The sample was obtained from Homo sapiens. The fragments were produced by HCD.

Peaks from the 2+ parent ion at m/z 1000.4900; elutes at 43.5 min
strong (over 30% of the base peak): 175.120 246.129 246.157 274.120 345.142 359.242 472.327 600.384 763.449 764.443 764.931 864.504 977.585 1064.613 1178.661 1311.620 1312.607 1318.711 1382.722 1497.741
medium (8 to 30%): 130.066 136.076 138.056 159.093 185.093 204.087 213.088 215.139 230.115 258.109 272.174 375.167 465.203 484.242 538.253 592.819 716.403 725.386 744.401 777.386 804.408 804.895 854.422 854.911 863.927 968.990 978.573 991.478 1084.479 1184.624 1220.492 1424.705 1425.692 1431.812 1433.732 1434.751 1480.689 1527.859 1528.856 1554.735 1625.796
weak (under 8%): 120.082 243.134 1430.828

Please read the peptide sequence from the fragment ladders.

Taking the precursor at m/z 1000.4900 with its charge of 2+, we get a neutral mass of 1998.965 Da.

y ladder from the C-terminus, baseline water + proton = 19.018:
y1 175.120: +156.102 = R
y2 246.157: +71.037 = A
y3 359.242: +113.085 = L/I
y4 472.327: +113.085 = L/I
y5 600.384: +128.057 = Q
y6 763.449: +163.065 = Y
y7 864.504: +101.055 = T
y8 977.585: +113.081 = L/I
y9 1064.613: +87.028 = S
y10 1178.661: +114.048 = N
y12 1382.722: +204.061 = maybe G + M(+15.99); order not shown
y13 1497.741: +115.019 = D
y14 1625.796: +128.055 = Q
Mass difference, last y ion to MH+: 374.18 = an open gap

Starting from a proton (1.007), the b series reads from the N-terminus:
b2 274.120: +273.113 = maybe C(+57.02) + L/I, or S + W; order not shown
b3 375.167: +101.047 = T

Reading, N- to C-terminus: [273.113 Da]TQD[204.061 Da]NSLTYQLLAR (unresolved stretches are given as masses). Any L could be I.

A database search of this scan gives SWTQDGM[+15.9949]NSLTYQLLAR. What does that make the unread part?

- SW: calculated 273.111, observed 273.113
- GM[+15.9949]: calculated 204.057, observed 204.061
Its calculated mass is 1998.947 Da, and the precursor gives 1998.965.

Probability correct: 90%
Peak labels: 136.076 -> immonium Y, 159.093 -> immonium W, 175.120 -> y1, 215.139 -> int(LT), 230.115 -> int(TQ), 246.157 -> y2, 274.120 -> b2, 345.142 -> int(TQD), 359.242 -> y3, 375.167 -> b3, 472.327 -> y4, 600.384 -> y5, 763.449 -> y6, 804.408 -> y14-H2O++, 804.895 -> y14-NH3++, 863.927 -> y15++, 864.504 -> y7, 977.585 -> y8, 991.478 -> p-H2O++, 1064.613 -> y9, 1178.661 -> y10, 1220.492 -> b11-NH3, 1318.711 -> y12-CH4SO, 1382.722 -> y12, 1497.741 -> y13, 1625.796 -> y14